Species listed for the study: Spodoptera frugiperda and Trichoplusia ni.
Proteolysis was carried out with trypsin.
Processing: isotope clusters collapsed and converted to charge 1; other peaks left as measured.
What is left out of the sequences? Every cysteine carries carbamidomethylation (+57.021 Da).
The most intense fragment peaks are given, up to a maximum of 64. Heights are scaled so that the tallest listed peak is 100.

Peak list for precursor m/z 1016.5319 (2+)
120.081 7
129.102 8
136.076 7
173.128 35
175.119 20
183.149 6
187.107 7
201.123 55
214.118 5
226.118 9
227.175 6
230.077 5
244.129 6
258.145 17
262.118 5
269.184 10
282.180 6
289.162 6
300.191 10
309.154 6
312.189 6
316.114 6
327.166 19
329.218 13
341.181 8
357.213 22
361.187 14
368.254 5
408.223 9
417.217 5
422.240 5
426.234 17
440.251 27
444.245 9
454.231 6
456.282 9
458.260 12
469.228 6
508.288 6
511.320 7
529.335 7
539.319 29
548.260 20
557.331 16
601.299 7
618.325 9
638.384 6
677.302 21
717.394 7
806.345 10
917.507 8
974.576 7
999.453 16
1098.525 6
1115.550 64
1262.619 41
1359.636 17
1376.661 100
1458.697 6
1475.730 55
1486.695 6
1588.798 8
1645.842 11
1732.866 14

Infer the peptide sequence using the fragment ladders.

The precursor ion at m/z 1016.5319 carries charge 2+, so its neutral mass is 2031.049 Da.

The y ladder begins at 19.018 (water plus a proton) and is read from the C-terminus:
y1 175.119: +156.101 = R
y2 289.162: +114.043 = N
y3 417.217: +128.055 = Q
y4 548.260: +131.043 = M
y5 677.302: +129.042 = E
y6 806.345: +129.043 = E
y(n) 1115.550: +309.205 = an unread stretch
y(n) 1262.619: +147.069 = F
y(n) 1376.661: +114.042 = N
y(n) 1475.730: +99.069 = V
y(n) 1645.842: +170.112 = a gap that fits A + V, or G + L/I (order open)
y(n) 1732.866: +87.024 = S
The gap from the last y ion to the whole peptide (MH+) is 299.19, which corresponds to an unread stretch

Reading from the N-terminal end, the b series starts at a proton (1.007):
b2 201.123: +200.116 = a gap that fits L/I + S, or T + V (order open)
b3 300.191: +99.068 = V
b5 444.245: +144.054 = a gap that fits G + S (order open)
b6 557.331: +113.086 = L/I
b(n) 917.507: +360.176 = an unread stretch

Given the precursor mass, the b ion at 444.245 and the y ion at 1645.842 break bonds that are 57.02 apart: G

Combined: [200.116]VSGLVNF[309.205]EEMQNR. These steps give only the mass of each gap. I and L are not distinguished.

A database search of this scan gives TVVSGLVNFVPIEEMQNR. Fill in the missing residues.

TV weighs 200.116, for the gap of 200.116.
VPI weighs 309.205, for the gap of 309.205.
The whole peptide comes to 2031.046 Da, against 2031.049 measured.

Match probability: 99%
Peak annotations: imm(F) at 120.081 | a2 at 173.128 | y1 at 175.119 | int(VS) at 187.107 | b2 at 201.123 | int(VN) at 214.118 | int(VSG-H2O) at 226.118 | int(VSG) at 244.129 | int(SGL) at 258.145 | int(NF) at 262.118 | b3-H2O at 282.180 | y2 at 289.162 | b3 at 300.191 | int(VSGL) at 357.213 | int(VNF) at 361.187 | y3 at 417.217 | b5-H2O at 426.234 | b5 at 444.245 | int(PIEE) at 469.228 | a6 at 529.335 | b6-H2O at 539.319 | y4 at 548.260 | b6 at 557.331 | b7-H2O at 638.384 | y5 at 677.302 | y6 at 806.345 | b9 at 917.507 | y8-NH3 at 999.453 | y9-NH3 at 1098.525 | y9 at 1115.550 | y10 at 1262.619 | y11-NH3 at 1359.636 | y11 at 1376.661 | y12-NH3 at 1458.697 | y12 at 1475.730 | y14 at 1645.842 | y15 at 1732.866